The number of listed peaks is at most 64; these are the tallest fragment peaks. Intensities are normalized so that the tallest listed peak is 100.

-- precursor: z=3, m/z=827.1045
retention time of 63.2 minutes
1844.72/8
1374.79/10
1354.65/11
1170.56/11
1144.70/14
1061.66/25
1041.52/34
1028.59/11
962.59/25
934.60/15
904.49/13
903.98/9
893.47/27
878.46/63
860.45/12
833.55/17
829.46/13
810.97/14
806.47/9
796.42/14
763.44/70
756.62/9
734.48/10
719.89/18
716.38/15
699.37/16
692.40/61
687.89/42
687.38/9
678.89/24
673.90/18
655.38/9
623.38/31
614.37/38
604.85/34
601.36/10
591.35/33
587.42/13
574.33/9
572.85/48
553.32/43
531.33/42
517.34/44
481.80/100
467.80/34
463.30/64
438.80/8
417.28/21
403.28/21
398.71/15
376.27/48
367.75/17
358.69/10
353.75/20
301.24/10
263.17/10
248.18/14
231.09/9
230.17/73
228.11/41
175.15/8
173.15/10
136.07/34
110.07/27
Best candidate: [+229.1629]-K[+229.1629]FVEVM[+15.9949]TEYN[+0.9840]ATQSK[+229.1629] - 0.99
Formula: C102[13C]12H182N21[15N]3O34S
Calculated monoisotopic mass: 2478.3285 Da
Mass error: -14.8 ppm
Backbone bonds with an ion: 14 of 14
From protein: Syntaxin-1B (Stx1b, P61264)
Order not shown by the fragments: none
Labelled peaks:
* 481.80 = b(4)++
* 230.17 = cleaved tag
* 763.44 = y(5)
* 463.30 = y(2)
* 878.46 = y(6)
* 692.40 = y(4)
* 376.27 = y(1)
* 531.33 = b(5)++
* 1041.52 = y(7)
* 136.07 = imm(Y)
* 604.85 = b(6)++
* 591.35 = y(3)
* 1061.66 = b(5)
* 962.59 = b(4)
* 417.28 = b(3)++
* 719.89 = b(8)++
* 833.55 = b(3)
* 367.75 = b(2)++
* 934.60 = a(4)
* 1144.70 = b(6)-CH4SO
* 587.42 = b(1)
* 860.45 = y(6)-H2O
* 1354.65 = y(10)-CH4SO
* 1170.56 = y(8)
* 734.48 = b(2)
* 1374.79 = b(8)-CH4SO
* 231.09 = internal TE
* 655.38 = b(7)++
* 574.33 = y(3)-NH3

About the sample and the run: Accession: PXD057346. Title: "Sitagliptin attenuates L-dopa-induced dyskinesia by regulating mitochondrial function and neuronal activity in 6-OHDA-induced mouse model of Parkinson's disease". This one is from Mus musculus. The sample: run type: fraction series; material: striatum; mixed conditions: vehicle + L-dopa and sitagliptin + L-dopa; fraction: fraction 11. Proteins were cut into peptides with trypsin. The mass spectrometer used was Orbitrap Exploris 240, with HCD as the fragmentation method.